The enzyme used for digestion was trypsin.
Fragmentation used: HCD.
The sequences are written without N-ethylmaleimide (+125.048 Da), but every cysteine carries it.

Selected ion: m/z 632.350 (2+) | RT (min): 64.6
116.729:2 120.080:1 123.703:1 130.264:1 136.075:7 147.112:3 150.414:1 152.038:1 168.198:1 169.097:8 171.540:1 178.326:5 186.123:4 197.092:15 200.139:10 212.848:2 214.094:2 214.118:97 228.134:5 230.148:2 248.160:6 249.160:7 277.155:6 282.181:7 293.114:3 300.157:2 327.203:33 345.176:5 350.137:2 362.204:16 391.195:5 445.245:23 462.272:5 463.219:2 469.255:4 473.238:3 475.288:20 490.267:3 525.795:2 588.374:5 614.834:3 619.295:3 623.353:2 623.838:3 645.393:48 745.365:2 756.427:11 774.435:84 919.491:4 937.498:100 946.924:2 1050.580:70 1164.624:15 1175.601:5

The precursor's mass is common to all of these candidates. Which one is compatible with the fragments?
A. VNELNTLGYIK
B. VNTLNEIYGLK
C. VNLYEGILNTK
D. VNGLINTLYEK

Candidate C.

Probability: 99%
Fragment matches:
y1	147.112
y2	248.160
y3	362.204
y4	475.288
y5	588.374
y6	645.393
y7	774.435
y8	937.498
y8^2	469.255
y9	1050.580
y9^2	525.795
y10	1164.624
b2	214.118
b3	327.203
b4	490.267
y2-H2O	230.148
y3-NH3	345.176
y7-H2O	756.427
y8-H2O	919.491
b2-NH3	197.092
b4-NH3	473.238
a2	186.123
a4	462.272
prec-NH3^2	623.838
NL-CO internal	200.139
NL internal	228.134
LY-CO internal	249.160
LY internal	277.155
YE internal	293.114
EGI internal	300.157
YEG internal	350.137
NLY internal	391.195
LYEG internal	463.219
Imm-Y	136.075